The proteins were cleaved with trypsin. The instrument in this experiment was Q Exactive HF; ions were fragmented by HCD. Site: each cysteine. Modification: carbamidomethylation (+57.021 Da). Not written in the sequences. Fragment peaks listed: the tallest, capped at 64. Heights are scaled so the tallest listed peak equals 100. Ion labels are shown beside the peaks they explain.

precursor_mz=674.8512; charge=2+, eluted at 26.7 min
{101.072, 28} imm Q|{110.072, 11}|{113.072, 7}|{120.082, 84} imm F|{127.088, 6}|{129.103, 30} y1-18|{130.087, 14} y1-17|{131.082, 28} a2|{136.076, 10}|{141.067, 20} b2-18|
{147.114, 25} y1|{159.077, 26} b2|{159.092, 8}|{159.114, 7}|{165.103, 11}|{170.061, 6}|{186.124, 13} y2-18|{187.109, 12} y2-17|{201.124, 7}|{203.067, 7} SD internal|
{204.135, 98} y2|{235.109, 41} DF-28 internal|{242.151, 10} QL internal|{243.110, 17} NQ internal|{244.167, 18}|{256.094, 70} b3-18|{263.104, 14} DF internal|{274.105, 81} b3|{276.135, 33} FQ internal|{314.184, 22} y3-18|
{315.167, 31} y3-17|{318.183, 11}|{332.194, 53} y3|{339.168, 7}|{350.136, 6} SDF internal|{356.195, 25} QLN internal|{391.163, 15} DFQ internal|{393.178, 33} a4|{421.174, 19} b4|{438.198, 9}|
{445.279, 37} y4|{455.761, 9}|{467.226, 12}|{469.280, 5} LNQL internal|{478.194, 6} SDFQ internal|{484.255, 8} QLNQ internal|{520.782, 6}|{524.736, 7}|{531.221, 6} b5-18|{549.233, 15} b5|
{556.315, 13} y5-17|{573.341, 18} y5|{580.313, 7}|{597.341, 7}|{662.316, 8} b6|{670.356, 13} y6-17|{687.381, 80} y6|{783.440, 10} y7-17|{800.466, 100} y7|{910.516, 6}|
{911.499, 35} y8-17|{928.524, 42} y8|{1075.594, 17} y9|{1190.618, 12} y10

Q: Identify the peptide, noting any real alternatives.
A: ASDFQLNQLQGK
Confidence in the match: confident

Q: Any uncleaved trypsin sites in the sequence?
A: No missed sites.

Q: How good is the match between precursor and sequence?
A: The theoretical m/z is 674.8464, which gives an error of +7.1 ppm.

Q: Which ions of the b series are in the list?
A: b2, b3, b4, b5 and b6.

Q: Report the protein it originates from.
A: Serotransferrin (TF, A0A5F5PPA5), residues 123 to 134.